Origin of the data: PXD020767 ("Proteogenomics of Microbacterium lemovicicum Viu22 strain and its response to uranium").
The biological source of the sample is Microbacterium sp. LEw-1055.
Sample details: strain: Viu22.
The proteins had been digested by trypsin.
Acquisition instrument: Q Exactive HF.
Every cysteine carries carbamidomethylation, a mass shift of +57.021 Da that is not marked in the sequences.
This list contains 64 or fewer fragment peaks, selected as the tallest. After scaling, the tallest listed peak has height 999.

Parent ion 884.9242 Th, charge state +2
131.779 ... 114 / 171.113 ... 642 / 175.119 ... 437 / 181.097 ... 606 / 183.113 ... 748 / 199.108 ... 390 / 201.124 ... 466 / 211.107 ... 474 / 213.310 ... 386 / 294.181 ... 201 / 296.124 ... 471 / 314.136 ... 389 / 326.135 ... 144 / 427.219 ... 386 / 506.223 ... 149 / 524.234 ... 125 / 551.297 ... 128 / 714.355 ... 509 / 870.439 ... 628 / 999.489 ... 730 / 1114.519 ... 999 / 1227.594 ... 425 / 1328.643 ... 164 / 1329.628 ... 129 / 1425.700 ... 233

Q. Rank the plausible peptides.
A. EVDPTLDEGVYTQFR
Estimated confidence: 99%

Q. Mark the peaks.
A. 171.113 internal PT-CO | 175.119 y1 | 181.097 internal PT-H2O | 199.108 internal PT | 201.124 a2 | 211.107 b2-H2O | 296.124 internal DPT-H2O | 314.136 internal DPT | 326.135 b3-H2O | 427.219 y7-NH3^2+ | 524.234 b5-H2O | 551.297 y4 | 714.355 y5 | 870.439 y7 | 999.489 y8 | 1114.519 y9 | 1227.594 y10 | 1328.643 y11 | 1425.700 y12

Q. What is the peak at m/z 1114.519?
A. m/z 1114.519 is y9: the last 9 residues (DEGVYTQFR), charge 1+.

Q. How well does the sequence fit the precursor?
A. Against the calculated m/z of 884.9230, the error is +1.3 ppm.

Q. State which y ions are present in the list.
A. y1, y4, y5, y7, y8, y9, y10, y11 and y12.

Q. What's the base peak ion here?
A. The peak at m/z 1114.519 belongs to y9, i.e. the last 9 residues (DEGVYTQFR), charge 1+.